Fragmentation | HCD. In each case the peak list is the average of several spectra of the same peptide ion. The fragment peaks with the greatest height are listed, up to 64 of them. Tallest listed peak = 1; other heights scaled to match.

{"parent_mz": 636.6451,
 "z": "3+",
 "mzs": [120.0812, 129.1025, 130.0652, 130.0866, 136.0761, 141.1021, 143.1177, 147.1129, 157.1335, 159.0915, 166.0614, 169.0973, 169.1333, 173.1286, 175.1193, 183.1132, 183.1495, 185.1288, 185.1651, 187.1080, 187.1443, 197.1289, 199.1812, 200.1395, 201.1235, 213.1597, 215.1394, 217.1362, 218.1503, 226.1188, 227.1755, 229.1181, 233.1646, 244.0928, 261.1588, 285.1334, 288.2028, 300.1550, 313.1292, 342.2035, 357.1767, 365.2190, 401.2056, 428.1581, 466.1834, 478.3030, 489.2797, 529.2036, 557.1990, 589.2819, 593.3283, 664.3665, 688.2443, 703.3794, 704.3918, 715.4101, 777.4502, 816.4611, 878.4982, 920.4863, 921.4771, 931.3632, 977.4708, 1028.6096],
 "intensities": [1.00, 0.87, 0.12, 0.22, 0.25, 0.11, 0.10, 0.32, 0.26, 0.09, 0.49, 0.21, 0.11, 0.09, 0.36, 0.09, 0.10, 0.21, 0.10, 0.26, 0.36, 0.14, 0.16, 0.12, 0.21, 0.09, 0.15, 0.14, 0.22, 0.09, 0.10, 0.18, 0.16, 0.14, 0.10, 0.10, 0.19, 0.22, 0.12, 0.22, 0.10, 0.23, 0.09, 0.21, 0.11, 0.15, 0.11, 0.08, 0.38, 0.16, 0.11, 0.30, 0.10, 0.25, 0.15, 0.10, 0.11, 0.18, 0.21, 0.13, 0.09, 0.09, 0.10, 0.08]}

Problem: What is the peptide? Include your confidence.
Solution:
* (fo)-HFDEMKDVTIADLFAK, 99%

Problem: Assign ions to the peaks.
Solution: 120.0812 = Imm-F, 129.1025 = y1-H2O, 130.0866 = y1-NH3, 147.1129 = y1, 166.0614 = b1, 183.1132 = y3^2+, 200.1395 = y2-H2O, 201.1235 = y2-NH3, 218.1503 = y2, 285.1334 = a2, 300.1550 = int. IAD, 313.1292 = b2, 365.2190 = y3, 401.2056 = int. TIAD, 428.1581 = b3, 466.1834 = b7^2+, 478.3030 = y4, 529.2036 = a4, 557.1990 = b4, 593.3283 = y5, 664.3665 = y6, 688.2443 = b5, 777.4502 = y7, 878.4982 = y8, 931.3632 = b7

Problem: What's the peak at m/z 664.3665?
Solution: The identity of the m/z 664.3665 peak is y6: the last 6 residues (ADLFAK), charge 1+.

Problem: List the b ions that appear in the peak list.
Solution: b1, b2, b3, b4, b5 and b7.

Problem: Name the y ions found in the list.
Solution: y1, y2, y3, y4, y5, y6, y7 and y8.

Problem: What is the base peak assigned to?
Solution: The ion at m/z 120.0812 is Imm-F, corresponding to the immonium ion of phenylalanine.